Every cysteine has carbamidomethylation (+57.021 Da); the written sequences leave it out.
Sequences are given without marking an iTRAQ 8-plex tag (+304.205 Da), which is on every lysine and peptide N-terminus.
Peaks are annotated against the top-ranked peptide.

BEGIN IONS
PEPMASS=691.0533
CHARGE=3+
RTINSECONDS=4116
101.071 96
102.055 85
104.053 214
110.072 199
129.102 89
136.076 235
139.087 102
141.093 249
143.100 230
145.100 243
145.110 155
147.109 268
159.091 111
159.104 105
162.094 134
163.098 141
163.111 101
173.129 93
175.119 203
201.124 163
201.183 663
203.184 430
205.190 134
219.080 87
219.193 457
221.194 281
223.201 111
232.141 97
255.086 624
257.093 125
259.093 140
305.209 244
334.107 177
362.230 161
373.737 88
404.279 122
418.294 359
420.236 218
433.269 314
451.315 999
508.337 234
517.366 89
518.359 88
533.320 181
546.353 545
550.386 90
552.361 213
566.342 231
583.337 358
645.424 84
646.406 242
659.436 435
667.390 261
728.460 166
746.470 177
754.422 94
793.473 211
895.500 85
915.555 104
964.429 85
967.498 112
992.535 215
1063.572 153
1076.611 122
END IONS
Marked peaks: 104.053 [imm M], 305.209 [cleaved tag], 334.107 [SMD internal], 362.230 [b1], 433.269 [b2], 451.315 [y1], 518.359 [a3], 546.353 [b3], 566.342 [y2], 659.436 [b4], 667.390 [y3], 728.460 [b5-H2O], 746.470 [b5], 895.500 [y5], 992.535 [b7], 1063.572 [b8]
Potential peptides:
- GALLSMDALDLTDK (prob. 0.99)
PTMs: only the fixed ones
Formula: C76[13C]14H155N21[15N]2O29S
Theoretical neutral mass: 2070.1492 Da
Source protein: Apoptosis-associated speck-like protein containing a CARD (PYCARD, Q9ULZ3)
Neutral mass: 2070.138 Da

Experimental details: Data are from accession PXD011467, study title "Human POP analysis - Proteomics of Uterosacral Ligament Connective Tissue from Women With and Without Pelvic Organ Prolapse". Derived from Homo sapiens. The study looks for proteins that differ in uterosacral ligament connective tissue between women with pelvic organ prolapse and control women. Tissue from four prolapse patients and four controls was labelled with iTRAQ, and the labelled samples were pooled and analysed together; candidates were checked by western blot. The sample: material: uterosacral ligament connective tissue. The peptides come from proteins digested with trypsin. Acquired on Q Exactive.